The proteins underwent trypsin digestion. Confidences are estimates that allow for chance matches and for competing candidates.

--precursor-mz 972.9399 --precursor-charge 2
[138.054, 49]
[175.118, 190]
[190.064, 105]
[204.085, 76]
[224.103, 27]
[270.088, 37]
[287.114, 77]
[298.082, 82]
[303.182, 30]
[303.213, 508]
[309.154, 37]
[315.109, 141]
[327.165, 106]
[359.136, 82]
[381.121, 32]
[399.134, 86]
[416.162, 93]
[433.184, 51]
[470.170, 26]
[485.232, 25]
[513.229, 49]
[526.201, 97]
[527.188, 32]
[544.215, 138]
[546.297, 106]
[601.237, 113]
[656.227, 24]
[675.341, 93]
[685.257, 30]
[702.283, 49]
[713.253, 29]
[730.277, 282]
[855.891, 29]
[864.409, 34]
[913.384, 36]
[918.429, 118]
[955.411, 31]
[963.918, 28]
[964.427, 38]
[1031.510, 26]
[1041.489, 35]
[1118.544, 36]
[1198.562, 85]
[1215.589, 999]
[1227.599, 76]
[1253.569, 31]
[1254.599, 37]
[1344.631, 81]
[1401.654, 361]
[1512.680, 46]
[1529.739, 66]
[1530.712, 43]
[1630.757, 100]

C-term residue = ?
Arginine (R)

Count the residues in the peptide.
It contains 16 residues.

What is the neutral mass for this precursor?
Taking the proton mass 1.00728 off the m/z and then multiplying by 2 gives 1943.865 Da.

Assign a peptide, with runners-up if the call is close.
[Carbamidomethyl]-C[Carbamidomethyl]PTQGEPSLNEEQDKR
Estimated confidence: good, 90%

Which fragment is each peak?
175.118 is y1; 190.064 is a1; 287.114 is a2; 303.213 is y2; 309.154 is internal PTQ-H2O; 315.109 is b2; 327.165 is internal PTQ; 416.162 is b3; 513.229 is internal PTQGE; 526.201 is b4-H2O; 527.188 is b4-NH3; 544.215 is b4; 546.297 is y4; 601.237 is b5; 675.341 is y5; 702.283 is a6; 713.253 is b6-NH3; 730.277 is b6; 855.891 is y15-NH3++; 864.409 is y15++; 918.429 is y7; 964.427 is precursor-NH3++; 1031.510 is y8; 1118.544 is y9; 1198.562 is y10-NH3; 1215.589 is y10; 1344.631 is y11; 1401.654 is y12; 1512.680 is y13-NH3; 1630.757 is y14

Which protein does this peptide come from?
Genome polyprotein (A0A3G1T119, Dengue virus), residues 354 to 369; it is shared, with other genes numbering 200.

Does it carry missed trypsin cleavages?
Cleavage was missed after K15, for a total of 1.

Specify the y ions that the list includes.
y1, y2, y4, y5, y7, y8, y9, y10, y11, y12, y14 and y15.

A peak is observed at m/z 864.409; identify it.
Peak at m/z 864.409, assigned y15++: the last 15 residues (PTQGEPSLNEEQDKR), charge 2+.